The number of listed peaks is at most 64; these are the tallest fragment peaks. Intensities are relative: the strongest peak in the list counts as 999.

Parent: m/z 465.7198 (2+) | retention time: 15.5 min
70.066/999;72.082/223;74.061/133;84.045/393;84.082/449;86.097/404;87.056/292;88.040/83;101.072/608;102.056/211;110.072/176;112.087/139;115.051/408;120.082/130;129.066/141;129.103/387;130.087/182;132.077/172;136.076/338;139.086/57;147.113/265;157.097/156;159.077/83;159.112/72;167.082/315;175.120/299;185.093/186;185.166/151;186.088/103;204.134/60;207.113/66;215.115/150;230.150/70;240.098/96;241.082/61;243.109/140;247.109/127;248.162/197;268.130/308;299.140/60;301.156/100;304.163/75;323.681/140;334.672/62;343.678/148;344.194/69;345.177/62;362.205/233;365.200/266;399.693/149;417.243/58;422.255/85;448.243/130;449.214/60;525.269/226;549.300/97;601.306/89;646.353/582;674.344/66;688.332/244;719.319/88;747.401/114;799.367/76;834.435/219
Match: GGQYYNTK
How sure: 99%
Modified residues: none | Molecular formula: C41H59N11O14 | Share of listed intensity explained: 41% | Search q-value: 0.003 | From protein: G-patch domain and KOW motifs-containing protein (GPKOW, Q92917) | Protein's organism: Homo sapiens | Neutral mass: 929.425 Da
Fragment matches: 74.061 = imm T | 84.045 = imm Q-NH3 | 84.082 = imm K-NH3 | 87.056 = a_2 | 101.072 = imm Q | 115.051 = b_2 | 129.103 = y_1-H2O | 130.087 = y_1-NH3 | 136.076 = imm Y | 147.113 = y_1 | 215.115 = a_3 | 230.150 = y_2-H2O | 243.109 = b_3 | 248.162 = y_2 | 344.194 = y_3-H2O | 345.177 = y_3-NH3 | 362.205 = y_3 | 399.693 = y_6-H2O^2 | 525.269 = y_4 | 688.332 = y_5 | 799.367 = y_6-NH3

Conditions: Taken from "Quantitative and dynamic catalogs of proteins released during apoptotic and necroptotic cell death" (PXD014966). The sample derives from Homo sapiens. Sample details: time: 7 h; method: label-free. Cleaved with trypsin. Precursors were fragmented using HCD.